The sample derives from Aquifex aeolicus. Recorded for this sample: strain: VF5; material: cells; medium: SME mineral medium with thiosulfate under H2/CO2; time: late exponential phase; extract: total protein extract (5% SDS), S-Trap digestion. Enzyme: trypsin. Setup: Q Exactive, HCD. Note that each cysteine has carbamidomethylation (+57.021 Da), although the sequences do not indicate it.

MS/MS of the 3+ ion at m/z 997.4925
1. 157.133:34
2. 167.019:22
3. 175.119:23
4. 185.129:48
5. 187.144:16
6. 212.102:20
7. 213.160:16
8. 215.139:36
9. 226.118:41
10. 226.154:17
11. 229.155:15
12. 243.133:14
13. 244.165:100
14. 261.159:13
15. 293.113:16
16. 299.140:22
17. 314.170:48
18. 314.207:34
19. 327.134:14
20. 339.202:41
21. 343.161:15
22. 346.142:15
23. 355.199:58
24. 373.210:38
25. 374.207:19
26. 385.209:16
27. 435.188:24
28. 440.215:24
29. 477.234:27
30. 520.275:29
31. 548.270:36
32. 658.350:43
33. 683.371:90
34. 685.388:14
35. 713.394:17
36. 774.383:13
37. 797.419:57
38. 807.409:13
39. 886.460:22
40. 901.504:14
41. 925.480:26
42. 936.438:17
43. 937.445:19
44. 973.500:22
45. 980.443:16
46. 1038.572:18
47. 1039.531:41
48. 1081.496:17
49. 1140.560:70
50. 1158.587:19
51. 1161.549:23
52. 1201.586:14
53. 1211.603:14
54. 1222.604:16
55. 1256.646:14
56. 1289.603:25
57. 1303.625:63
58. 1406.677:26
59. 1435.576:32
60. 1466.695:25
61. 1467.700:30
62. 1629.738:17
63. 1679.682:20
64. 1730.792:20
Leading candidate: ALEYAPQIFGGLTYYYTNQNPNVEPK
How sure: 99%
Runners-up: none close
Precursor mass error: +2.0 ppm
Explained intensity: 66%
Bonds covered: 16 of 25
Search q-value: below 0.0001
Protein match: Outer membrane efflux protein (aq_1059, O67158)
Position in protein: 261-286
Protein's organism: Aquifex aeolicus
Residues the ladder does not order: A1-L2, P6-I8, F9-L12, P21-V23, P25-K26
Identified fragments: 244.165 = y2, 373.210 = y3, 683.371 = y6, 797.419 = y7, 925.480 = y8, 1039.531 = y9, 1140.560 = y10, 1303.625 = y11, 1466.695 = y12, 1629.738 = y13, 1730.792 = y14, 185.129 = b2, 314.170 = b3, 477.234 = b4, 548.270 = b5, 886.460 = b8, 226.154 = y2-H2O, 355.199 = y3-H2O, 157.133 = a2, 520.275 = a5, 187.144 = int(LT-CO), 212.102 = int(NP), 215.139 = int(LT), 226.118 = int(PQ), 243.133 = int(LE), 261.159 = int(IF), 293.113 = int(EY), 299.140 = int(YY-CO), 327.134 = int(YY), 339.202 = int(PQI), 343.161 = int(NVE), 440.215 = int(PNVE), 1467.700 = y12 isotope